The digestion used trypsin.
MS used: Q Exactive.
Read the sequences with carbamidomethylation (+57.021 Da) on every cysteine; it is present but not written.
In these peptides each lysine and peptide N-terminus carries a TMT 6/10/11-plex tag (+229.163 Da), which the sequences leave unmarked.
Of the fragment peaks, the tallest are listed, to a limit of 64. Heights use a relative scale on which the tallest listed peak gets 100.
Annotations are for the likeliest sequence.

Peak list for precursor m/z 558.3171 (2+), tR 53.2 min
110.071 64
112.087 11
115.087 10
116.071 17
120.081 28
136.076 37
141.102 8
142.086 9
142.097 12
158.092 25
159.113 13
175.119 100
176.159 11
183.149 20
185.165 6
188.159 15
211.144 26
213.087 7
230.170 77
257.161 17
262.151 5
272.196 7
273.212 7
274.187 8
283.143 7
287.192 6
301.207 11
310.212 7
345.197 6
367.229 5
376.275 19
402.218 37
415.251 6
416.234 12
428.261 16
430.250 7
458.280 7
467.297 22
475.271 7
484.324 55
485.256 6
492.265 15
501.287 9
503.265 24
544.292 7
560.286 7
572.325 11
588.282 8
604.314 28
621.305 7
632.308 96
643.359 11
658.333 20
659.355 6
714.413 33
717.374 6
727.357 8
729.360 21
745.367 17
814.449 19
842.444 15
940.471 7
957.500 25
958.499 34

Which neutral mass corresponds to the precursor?
The expression (m/z − 1.00728) × 2 evaluates to 1114.620 Da.

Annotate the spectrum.
imm. R-NH3 112.09, y1-NH3 158.09, y1 175.12, tag ion 230.17, y2-NH3 257.16, y2 274.19, b1 287.19, int PLV 310.21, b2 402.22, y4-NH3 467.30, a3 475.27, y4 484.32, b3-H2O 485.26, b3 503.27, a4 604.31, b4 632.31, y6 714.41, b5 729.36, a6 814.45, b6 842.44

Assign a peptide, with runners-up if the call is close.
GDTEPLVR
Confidence in the match: confident

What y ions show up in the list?
y1, y2, y4 and y6.

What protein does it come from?
Midasin (MDN1, Q9NU22), residues 866 to 873.

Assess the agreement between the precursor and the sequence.
Error +1.0 ppm vs. calculated m/z 558.3165.